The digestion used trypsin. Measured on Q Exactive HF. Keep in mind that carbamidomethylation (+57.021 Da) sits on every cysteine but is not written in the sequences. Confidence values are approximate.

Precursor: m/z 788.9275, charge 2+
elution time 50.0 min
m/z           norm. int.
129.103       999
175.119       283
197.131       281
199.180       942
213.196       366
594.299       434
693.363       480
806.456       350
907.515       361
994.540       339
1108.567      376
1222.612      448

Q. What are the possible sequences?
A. ILQNNSTIVFANSR
How sure: 0.99

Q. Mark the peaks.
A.
175.119 y_1+
199.180 a_2+
594.299 y_5+
693.363 y_6+
806.456 y_7+
907.515 y_8+
994.540 y_9+
1108.567 y_10+
1222.612 y_11+

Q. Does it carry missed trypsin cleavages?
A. No missed cleavages.

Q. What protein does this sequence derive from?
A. ATP-dependent helicase (F6W70_02595, A0AAD3X352, Microbacterium maritypicum), residues 291 to 304; it is shared, with other genes numbering 3.

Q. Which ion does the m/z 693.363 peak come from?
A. m/z: 693.363 | Ion: y_6+ | Description: the last 6 residues (VFANSR), charge 1+